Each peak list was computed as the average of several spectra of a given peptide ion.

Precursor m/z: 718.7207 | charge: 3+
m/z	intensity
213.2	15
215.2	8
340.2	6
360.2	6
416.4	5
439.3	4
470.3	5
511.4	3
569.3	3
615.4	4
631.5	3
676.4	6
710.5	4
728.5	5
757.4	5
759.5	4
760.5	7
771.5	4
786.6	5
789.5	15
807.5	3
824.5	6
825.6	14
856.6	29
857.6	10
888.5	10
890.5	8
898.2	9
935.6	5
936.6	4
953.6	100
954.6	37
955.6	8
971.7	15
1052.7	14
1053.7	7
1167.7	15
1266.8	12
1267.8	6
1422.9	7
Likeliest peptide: VIM[Oxidation]GSEVGVVDVPPEDVLRK
P(correct): 99%
Mods: oxidation on M3
Chemical formula: C94H160N24O31S
Calculated mass: 2153.1402 Da
Peak identities:
- 213.2: b2
- 360.2: b3
- 416.4: y3
- 615.4: b6-H2O
- 759.5: y6
- 771.5: b8-H2O
- 789.5: b8
- 856.6: y7
- 857.6: y7 isotope
- 888.5: b9
- 898.2: y17 2+
- 935.6: y8-H2O
- 953.6: y8
- 954.6: y8 isotope
- 971.7: y18 2+
- 1052.7: y9
- 1053.7: y9 isotope
- 1167.7: y10
- 1266.8: y11
- 1267.8: y11 isotope
- 1422.9: y13

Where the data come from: Sample organism: Zea mays. Note that fragmentation was by HCD. Low-resolution MS/MS; allow 0.5 m/z on fragment masses.